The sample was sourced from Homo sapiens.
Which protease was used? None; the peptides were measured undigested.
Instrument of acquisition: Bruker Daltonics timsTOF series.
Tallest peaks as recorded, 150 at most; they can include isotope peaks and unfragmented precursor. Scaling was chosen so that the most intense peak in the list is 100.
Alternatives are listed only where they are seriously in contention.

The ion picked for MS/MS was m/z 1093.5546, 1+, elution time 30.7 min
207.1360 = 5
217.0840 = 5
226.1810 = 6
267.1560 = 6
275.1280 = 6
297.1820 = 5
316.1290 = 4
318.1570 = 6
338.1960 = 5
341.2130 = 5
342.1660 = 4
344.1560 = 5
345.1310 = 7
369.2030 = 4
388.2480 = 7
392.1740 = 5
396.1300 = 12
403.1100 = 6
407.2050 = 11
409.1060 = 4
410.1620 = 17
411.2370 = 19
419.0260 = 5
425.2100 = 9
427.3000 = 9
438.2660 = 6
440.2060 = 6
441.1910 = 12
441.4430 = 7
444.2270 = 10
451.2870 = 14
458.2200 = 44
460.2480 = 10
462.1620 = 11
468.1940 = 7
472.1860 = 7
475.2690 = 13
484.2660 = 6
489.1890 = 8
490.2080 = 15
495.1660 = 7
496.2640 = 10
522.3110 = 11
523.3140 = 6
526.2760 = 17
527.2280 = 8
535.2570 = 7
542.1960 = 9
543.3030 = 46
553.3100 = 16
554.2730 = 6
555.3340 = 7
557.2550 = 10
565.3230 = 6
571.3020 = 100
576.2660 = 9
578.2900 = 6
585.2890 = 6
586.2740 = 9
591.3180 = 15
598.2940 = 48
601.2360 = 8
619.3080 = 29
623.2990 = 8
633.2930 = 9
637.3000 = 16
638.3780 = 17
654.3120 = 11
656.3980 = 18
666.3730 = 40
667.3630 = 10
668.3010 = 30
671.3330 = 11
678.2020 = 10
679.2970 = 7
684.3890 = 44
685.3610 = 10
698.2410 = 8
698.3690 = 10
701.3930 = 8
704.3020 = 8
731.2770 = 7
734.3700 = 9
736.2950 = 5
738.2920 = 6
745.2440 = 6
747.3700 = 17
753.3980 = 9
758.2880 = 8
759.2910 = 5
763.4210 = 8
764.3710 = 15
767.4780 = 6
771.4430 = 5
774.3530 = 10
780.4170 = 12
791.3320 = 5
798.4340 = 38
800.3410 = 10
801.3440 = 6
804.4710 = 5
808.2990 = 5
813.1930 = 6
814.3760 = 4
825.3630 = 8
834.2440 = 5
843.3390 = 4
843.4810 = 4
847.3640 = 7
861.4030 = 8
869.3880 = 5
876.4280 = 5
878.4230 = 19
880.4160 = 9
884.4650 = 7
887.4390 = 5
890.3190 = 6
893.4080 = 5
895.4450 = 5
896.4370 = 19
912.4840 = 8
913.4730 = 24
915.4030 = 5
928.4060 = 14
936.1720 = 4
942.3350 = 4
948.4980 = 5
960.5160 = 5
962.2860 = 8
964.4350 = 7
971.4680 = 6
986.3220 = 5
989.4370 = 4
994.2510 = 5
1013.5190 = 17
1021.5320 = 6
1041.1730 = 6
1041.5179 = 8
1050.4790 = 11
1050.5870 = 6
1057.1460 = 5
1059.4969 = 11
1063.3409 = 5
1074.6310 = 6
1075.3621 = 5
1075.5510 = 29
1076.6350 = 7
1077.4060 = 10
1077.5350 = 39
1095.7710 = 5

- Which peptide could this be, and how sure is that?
  LSEQLLNNY (confident)

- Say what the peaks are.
  571.30 (b5); 543.30 (a5); 684.39 (b6); 458.22 (b4); 666.37 (b6-H2O); 798.43 (b7); 619.31 (y5-NH3); 1075.55 (prec-H2O); 656.40 (a6); 747.37 (y6-NH3); 410.16 (y3); 764.37 (y6); 441.19 (b4-NH3); 780.42 (b7-H2O); 667.36 (b6-NH3); 912.48 (b8); 884.47 (a8); 345.13 (int SEQ); 484.27 (int EQLL); 554.27 (b5-NH3); 440.21 (b4-H2O); 895.45 (b8-NH3); 893.41 (y7); 341.21 (int LLN)

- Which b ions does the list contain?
  b4, b5, b6, b7 and b8.

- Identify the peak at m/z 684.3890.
  m/z 684.3890 is due to b6, that is, the first 6 residues (LSEQLL), charge 1+.

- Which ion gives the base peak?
  Assignment for m/z 571.3020: b5, i.e. the first 5 residues (LSEQL), charge 1+.

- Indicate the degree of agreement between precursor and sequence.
  The calculated value is m/z 1093.5524, and the resulting error is +2.0 ppm.